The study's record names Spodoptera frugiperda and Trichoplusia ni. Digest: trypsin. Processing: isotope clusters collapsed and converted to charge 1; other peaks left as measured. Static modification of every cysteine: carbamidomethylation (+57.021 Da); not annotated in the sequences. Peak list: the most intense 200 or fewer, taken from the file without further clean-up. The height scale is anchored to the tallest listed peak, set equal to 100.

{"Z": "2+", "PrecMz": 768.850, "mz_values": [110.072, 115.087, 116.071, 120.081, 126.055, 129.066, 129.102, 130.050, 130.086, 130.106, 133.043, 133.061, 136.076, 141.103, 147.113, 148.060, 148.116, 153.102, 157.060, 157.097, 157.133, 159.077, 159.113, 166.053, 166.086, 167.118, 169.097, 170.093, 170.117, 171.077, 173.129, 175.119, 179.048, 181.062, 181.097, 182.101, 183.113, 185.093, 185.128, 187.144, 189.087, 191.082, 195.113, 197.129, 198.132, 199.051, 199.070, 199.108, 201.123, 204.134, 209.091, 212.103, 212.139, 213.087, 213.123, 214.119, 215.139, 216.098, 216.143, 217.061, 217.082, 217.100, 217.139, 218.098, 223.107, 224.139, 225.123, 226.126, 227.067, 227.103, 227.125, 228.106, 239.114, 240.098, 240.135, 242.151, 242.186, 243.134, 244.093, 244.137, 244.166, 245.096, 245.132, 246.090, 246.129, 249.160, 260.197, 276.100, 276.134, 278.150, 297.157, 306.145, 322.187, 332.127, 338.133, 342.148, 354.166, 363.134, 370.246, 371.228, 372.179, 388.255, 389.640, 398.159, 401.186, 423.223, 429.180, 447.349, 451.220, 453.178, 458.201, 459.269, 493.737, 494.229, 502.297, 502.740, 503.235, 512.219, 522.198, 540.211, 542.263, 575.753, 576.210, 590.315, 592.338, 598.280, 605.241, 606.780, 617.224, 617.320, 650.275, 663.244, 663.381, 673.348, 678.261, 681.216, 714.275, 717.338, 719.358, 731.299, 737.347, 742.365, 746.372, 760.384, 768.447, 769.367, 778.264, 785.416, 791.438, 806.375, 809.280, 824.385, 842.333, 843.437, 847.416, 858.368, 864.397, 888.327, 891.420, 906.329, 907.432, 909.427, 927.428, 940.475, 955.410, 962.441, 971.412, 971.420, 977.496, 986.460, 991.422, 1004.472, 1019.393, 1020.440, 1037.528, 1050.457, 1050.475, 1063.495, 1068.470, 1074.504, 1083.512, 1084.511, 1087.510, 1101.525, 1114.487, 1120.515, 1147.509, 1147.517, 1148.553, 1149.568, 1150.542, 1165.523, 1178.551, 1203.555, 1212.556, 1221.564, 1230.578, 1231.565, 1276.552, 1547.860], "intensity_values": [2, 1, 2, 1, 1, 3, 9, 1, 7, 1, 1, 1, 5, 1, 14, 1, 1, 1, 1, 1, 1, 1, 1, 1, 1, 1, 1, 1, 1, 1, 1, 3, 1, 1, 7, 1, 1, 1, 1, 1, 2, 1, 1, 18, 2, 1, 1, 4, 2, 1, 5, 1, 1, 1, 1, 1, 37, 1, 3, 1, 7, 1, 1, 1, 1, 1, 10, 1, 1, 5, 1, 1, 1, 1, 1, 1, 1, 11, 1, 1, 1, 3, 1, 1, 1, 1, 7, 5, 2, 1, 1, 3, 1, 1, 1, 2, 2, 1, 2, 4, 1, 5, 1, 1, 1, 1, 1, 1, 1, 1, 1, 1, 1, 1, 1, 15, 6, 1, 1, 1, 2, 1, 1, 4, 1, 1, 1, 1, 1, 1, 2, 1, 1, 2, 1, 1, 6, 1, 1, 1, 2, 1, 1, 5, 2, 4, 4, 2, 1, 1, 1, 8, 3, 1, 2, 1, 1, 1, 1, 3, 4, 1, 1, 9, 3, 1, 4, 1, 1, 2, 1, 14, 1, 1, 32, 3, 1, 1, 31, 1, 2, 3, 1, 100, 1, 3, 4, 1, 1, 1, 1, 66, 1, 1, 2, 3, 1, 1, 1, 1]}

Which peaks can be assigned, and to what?
y1 +K at 147.11, y2 +L at 260.20, y3 +Q at 388.26, y5 +SD at 590.32, y6 +M(ox) at 737.35, y7 +S at 824.39, y8 +M(ox) at 971.41, y9 +P at 1068.47, y10 +P at 1165.52, b2 +EI at 243.13, b3 +E at 372.18, y1-H2O at 129.10, y1-NH3 at 130.09, y2-H2O at 242.19, y3-H2O at 370.25, y3-NH3 at 371.23, y6-CH4SO at 673.35, y7-CH4SO at 760.38, y7-H2O at 806.38, y9-CH4SO at 1004.47, y9-H2O at 1050.46, y10-CH4SO at 1101.53, y10-H2O at 1147.51, y11-H2O at 1276.55, b2-H2O at 225.12, b3-H2O at 354.17, b4-H2O at 451.22, a2 at 215.14, int. PM(ox)S at 332.13, int. PPM(ox) at 342.15, int. PPM(ox)S at 429.18, int. PPM(ox)SM(ox)S at 663.24, y1-H2O 13C at 130.11, y1 13C at 148.12, a2 13C at 216.14, b2-H2O 13C at 226.13, b2 13C at 244.14

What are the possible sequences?
EIEPPM(ox)SM(ox)SDQLK - high

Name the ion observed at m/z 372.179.
The ion at m/z 372.179 is b3, corresponding to the first 3 residues (EIE), charge 1+.

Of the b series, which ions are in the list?
b2 and b3.

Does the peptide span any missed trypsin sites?
Missed cleavages: none.

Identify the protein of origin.
Uncharacterized protein LOC118279296 isoform X3 (LOC118279296, A0A9R0DX23, Spodoptera frugiperda), residues 202 to 214.